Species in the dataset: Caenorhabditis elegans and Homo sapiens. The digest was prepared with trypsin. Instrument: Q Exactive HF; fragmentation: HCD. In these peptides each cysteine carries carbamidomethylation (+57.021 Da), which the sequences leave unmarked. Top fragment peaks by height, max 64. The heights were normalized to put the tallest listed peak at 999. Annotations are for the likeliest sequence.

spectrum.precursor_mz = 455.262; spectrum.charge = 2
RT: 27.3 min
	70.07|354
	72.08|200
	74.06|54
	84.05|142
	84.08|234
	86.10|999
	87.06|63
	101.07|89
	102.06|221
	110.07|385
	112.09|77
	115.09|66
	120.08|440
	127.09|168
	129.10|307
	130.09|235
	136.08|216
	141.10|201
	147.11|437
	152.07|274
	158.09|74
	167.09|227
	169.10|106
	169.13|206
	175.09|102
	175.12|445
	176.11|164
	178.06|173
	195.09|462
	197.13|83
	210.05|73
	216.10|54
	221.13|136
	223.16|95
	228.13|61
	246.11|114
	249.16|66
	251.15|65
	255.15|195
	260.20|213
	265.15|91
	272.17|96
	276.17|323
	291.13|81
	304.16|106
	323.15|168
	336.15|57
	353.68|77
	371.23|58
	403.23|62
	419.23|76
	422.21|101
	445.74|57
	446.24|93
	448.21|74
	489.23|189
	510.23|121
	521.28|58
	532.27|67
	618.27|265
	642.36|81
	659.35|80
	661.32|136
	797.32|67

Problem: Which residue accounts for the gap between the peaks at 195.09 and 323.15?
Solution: Taking the difference yields 128.06, in agreement with glutamine (Q), residue mass 128.06.

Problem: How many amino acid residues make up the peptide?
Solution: Length: 8 residues.

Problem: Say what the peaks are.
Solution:
immonium V 72.08
immonium E-H2O 84.05
immonium K-NH3 84.08
immonium L/I 86.10
immonium Q 101.07
immonium E 102.06
immonium H 110.07
y1-H2O 129.10
y1-NH3 130.09
y1 147.11
a2 167.09
b2 195.09
y2 260.20
b3 323.15
y3-H2O 371.23
b4 422.21
b5 521.28

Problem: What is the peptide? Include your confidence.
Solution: {"GHQVVELK": "99%"}

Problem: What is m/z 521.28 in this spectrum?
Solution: m/z: 521.28 | Ion: b5 | Description: the first 5 residues (GHQVV), charge 1+